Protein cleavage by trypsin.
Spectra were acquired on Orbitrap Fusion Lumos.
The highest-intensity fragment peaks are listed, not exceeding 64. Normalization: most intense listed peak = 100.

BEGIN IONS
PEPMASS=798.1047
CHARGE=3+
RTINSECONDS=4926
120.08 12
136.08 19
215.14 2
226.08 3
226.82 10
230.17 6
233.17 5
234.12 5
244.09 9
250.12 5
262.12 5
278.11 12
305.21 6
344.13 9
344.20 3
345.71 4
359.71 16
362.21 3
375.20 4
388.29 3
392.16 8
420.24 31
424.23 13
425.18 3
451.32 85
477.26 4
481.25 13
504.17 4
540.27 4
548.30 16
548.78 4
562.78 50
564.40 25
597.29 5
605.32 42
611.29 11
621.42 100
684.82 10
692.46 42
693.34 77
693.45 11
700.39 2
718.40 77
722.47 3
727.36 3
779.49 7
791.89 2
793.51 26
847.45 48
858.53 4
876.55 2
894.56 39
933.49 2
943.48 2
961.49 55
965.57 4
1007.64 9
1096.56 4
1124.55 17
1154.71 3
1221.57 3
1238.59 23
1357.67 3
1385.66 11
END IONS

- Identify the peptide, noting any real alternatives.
  [TMTpro]-N[Deamidated]GAGIENYNFITTAGLK[TMTpro], probability 99%

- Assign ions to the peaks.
  451.32: y1 | 564.40: y2 | 621.42: y3 | 692.46: y4 | 793.51: y5 | 894.56: y6 | 1007.64: y7 | 1154.71: y8 | 420.24: b1 | 477.26: b2 | 548.30: b3 | 605.32: b4 | 718.40: b5 | 847.45: b6 | 961.49: b7 | 1124.55: b8 | 1238.59: b9 | 1385.66: b10 | 876.55: y6-H2O | 700.39: b5-H2O | 943.48: b7-H2O | 1221.57: b9-NH3 | 933.49: a7 | 1096.56: a8 | 1357.67: a10 | 215.14: internal IT | 226.08: internal EN-H2O | 234.12: internal NF-CO | 244.09: internal EN | 250.12: internal NY-CO | 262.12: internal NF | 278.11: internal NY | 344.20: internal FIT-H2O | 362.21: internal FIT | 375.20: internal NFI | 392.16: internal NYN | 425.18: internal YNF | 120.08: imm F | 136.08: imm Y | 305.21: intact tag

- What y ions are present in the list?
  y1, y2, y3, y4, y5, y6, y7 and y8.

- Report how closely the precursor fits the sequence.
  Compared with the calculated m/z (798.1050), the error amounts to -0.4 ppm.

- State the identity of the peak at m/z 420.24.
  The annotation at m/z 420.24 is b1, which stands for the first residue (N), charge 1+.

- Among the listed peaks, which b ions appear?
  b1, b2, b3, b4, b5, b6, b7, b8, b9 and b10.